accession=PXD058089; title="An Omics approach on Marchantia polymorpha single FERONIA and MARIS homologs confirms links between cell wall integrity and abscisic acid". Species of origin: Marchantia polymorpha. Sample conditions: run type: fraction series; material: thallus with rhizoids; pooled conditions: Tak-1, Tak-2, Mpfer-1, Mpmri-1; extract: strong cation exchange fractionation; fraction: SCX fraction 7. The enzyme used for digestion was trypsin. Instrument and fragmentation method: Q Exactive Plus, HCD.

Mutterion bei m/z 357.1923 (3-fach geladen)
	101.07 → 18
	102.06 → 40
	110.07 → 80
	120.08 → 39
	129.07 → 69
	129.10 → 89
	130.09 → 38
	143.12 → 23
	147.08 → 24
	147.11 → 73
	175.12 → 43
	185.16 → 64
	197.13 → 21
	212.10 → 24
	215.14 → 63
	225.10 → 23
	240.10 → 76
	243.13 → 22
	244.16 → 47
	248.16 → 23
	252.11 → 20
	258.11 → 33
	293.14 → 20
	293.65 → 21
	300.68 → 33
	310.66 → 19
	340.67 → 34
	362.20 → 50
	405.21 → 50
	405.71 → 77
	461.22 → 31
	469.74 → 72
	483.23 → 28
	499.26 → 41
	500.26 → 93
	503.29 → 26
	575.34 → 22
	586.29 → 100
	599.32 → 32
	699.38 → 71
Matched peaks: 101.07 = immonium Q | 102.06 = immonium E | 110.07 = immonium H | 129.10 = y(1)-H2O | 130.09 = y(1)-NH3 | 147.11 = y(1) | 215.14 = a(2) | 225.10 = internal-SH | 240.10 = internal-EQ-H2O | 243.13 = b(2) | 248.16 = y(2) | 252.11 = internal-HN | 258.11 = internal-EQ | 293.65 = y(5) 2+ | 362.20 = y(3) | 405.21 = y(7)-H2O 2+ | 405.71 = y(7)-NH3 2+ | 469.74 = y(8)-H2O 2+ | 499.26 = y(4) | 586.29 = y(5) | 699.38 = y(6)
Candidate: IEQLSHNTK (high)
Chemical formula: C45H76N14O16
Theoretical neutral mass: 1068.5564 Da
Cleavages seen: 7 of 8
Stretches of unproven order: I1-E2